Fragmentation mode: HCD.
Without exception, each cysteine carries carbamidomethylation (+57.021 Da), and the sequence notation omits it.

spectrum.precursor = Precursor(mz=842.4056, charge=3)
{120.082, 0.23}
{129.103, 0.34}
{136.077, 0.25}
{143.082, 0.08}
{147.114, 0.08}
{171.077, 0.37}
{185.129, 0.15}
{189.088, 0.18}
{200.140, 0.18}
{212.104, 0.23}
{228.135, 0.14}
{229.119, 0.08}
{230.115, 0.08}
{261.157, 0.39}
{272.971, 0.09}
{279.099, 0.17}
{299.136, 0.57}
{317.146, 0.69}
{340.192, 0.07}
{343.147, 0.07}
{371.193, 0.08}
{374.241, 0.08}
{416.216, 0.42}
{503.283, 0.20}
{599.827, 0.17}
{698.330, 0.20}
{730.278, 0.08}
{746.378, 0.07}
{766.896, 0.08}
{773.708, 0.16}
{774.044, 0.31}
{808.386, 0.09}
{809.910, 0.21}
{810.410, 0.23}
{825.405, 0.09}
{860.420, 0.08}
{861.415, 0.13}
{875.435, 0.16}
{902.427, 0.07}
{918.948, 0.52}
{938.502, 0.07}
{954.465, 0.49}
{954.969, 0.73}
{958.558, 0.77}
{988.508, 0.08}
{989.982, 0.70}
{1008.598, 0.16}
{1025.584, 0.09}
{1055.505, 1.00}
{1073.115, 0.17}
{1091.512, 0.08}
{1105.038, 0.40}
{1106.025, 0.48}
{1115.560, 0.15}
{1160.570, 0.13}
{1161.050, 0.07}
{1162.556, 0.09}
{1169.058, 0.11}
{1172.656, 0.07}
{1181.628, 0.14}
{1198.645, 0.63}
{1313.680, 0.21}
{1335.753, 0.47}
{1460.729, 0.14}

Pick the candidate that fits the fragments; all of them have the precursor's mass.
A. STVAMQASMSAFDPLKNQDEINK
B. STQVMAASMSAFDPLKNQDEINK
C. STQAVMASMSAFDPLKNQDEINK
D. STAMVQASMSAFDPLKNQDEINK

B fits best. The number of matched b and y ions is 17 for A, 22 for B, 19 for C and 17 for D.

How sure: 0.99
Matched peaks:
147.11  y1+
261.16  y2+
374.24  y3+
503.28  y4+
746.38  y6+
860.42  y7+
988.51  y8+
1198.65  y10+
599.83  y10++
1313.68  y11+
1460.73  y12+
809.91  y14++
875.44  y15++
918.95  y16++
989.98  y18++
1055.51  y19++
1105.04  y20++
1169.06  y21++
189.09  b2+
317.15  b3+
416.22  b4+
954.47  b18++
129.10  y1-H2O+
1181.63  y10-NH3+
1160.57  y21-NH3++
171.08  b2-H2O+
299.14  b3-H2O+
143.08  AA internal
200.14  QV-CO internal
212.10  TQ-H2O internal
228.14  QV internal
230.12  TQ internal
120.08  imm(F)
810.41  y14++ M+1
954.97  b18++ M+1